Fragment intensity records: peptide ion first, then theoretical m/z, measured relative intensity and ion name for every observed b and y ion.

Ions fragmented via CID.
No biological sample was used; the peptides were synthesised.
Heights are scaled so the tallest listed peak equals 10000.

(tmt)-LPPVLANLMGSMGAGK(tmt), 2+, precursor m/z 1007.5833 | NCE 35
343.254 900 b1; 376.276 300 y1; 433.297 400 y2; 504.334 200 y3; 561.356 700 y4;
636.428 300 b4; 692.396 500 y5; 739.407 100 y13^2; 749.512 200 b5; 779.428 400 y6;
820.549 100 b6; 836.450 10000 y7; 934.592 100 b7; 967.490 1300 y8; 1080.574 1801 y9;
1194.617 200 y10; 1671.912 200 y15

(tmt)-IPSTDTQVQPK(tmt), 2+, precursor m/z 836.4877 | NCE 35
343.254 4199 b1; 376.276 1000 y1; 473.328 7598 y2; 527.339 200 b3; 601.387 1400 y3;
628.387 300 b4; 700.456 900 y4; 743.414 3401 b5; 828.514 200 y5; 844.461 200 b6;
929.562 3101 y6; 972.520 1000 b7; 1044.589 500 y7; 1071.588 1600 b8; 1145.636 300 y8;
1199.647 4199 b9; 1232.668 200 y9; 1329.721 10000 y10

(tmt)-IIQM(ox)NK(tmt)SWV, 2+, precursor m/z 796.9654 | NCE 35
304.166 102 y2; 343.254 5713 b1; 374.731 204 y4^2; 431.753 306 y5^2; 456.338 5410 b2;
569.300 3062 y7^2; 584.397 3774 b3; 601.870 5308 b6^2; 625.842 1632 y8^2; 645.386 6938 b7^2;
731.432 919 b4; 738.426 10000 b8^2; 748.456 2041 y4; 845.475 1021 b5; 862.498 2654 y5;
1009.534 1632 y6; 1137.592 3062 y7; 1202.733 102 b6; 1250.677 4592 y8; 1289.765 204 b7

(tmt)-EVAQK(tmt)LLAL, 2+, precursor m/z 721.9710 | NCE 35
359.213 1100 b1; 429.307 100 y4; 457.815 200 y6^2; 458.281 1000 b2; 493.334 400 y7^2;
507.821 3601 b5^2; 529.318 600 b3; 542.868 500 y8^2; 564.363 8501 b6^2; 620.905 10000 b7^2;
656.424 8999 b8^2; 657.377 5000 b4; 786.565 600 y5; 914.624 500 y6; 985.661 1400 y7;
1014.635 100 b5; 1084.729 1100 y8

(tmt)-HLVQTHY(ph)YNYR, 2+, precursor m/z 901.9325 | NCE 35
338.182 1000 y2; 367.229 6802 b1; 404.748 200 b5^2; 429.663 200 y5^2; 452.225 1600 y3;
473.277 1600 b6^2; 480.313 7500 b2; 498.192 100 y6^2; 548.716 400 y7^2; 579.382 7002 b3;
594.792 1400 b7^2; 612.745 300 y8^2; 615.289 3799 y4; 662.280 1600 y9^2; 676.323 300 b8^2;
707.440 4600 b4; 718.822 2200 y10^2; 733.345 2800 b9^2; 808.488 1899 b5; 814.877 2800 b10^2;
858.318 10000 y5; 945.547 2500 b6; 995.377 4399 y6; 1096.425 4500 y7; 1188.576 2900 b7;
1224.483 1300 y8; 1323.552 4600 y9; 1351.640 800 b8; 1436.636 3401 y10; 1465.683 300 b9;
1628.746 1400 b10

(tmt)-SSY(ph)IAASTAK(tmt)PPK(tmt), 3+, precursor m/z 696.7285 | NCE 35
285.694 200 y3^2; 317.202 400 b1; 376.276 3799 y1; 404.234 200 b2; 464.323 2100 y4^2;
473.328 1000 y2; 499.842 1600 y5^2; 550.366 1100 y6^2; 570.381 10000 y3; 593.882 1400 y7^2;
629.400 1400 y8^2; 647.264 500 b3; 721.461 500 y10^2; 759.902 7500 b10^2; 760.348 6802 b4;
808.428 200 b11^2; 831.385 900 b5; 842.976 200 y11^2; 886.492 700 y12^2; 902.422 1500 b6;
927.639 1000 y4; 989.454 300 b7; 998.676 300 y5; 1099.724 200 y6; 1161.539 200 b9;
1328.830 200 y9; 1518.797 200 b10

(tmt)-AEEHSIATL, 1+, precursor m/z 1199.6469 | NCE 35
430.250 900 b2; 559.292 2400 b3; 641.362 300 y6; 696.351 2900 b4; 770.404 200 y7;
783.383 5098 b5; 896.468 6499 b6; 899.447 400 y8; 967.505 10000 b7; 1068.552 2700 b8